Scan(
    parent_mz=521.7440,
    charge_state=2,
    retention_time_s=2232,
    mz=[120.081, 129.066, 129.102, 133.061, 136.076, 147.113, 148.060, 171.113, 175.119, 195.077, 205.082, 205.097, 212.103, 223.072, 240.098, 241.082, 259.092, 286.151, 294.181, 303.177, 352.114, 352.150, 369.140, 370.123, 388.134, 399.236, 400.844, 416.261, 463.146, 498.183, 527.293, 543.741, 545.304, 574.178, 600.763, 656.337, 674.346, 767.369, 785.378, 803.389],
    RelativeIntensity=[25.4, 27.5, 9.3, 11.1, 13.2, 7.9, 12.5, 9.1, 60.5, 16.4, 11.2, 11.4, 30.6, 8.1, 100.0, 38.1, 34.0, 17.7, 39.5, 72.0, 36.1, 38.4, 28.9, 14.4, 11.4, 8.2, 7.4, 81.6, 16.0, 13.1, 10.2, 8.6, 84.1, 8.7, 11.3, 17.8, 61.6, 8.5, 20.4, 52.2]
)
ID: [Gln->pyro-Glu]-QQEEELQR (99%)
Elemental formula: C42H67N13O18 | Monoisotopic mass: 1041.4727 Da | Error: +0.7 ppm | Cleavages seen: 6 of 7 | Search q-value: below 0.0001 | Measured neutral mass: 1041.473 Da | Residues whose order the peaks leave open: Q1-Q2
Identified fragments: 175.119 -> y1, 303.177 -> y2, 416.261 -> y3, 545.304 -> y4, 674.346 -> y5, 803.389 -> y6, 240.098 -> b2, 369.140 -> b3, 498.183 -> b4, 286.151 -> y2-NH3, 399.236 -> y3-NH3, 527.293 -> y4-H2O, 656.337 -> y5-H2O, 785.378 -> y6-H2O, 223.072 -> b2-NH3, 352.114 -> b3-NH3, 212.103 -> a2, 241.082 -> internal EE-H2O, 259.092 -> internal EE, 370.123 -> internal EEE-H2O, 388.134 -> internal EEE

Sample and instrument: Experimental condition: organism: human gut microbiota; material: fecal microbes (stool). Peptides were produced with trypsin as the protease. Spectra were recorded on Orbitrap Fusion using HCD fragmentation.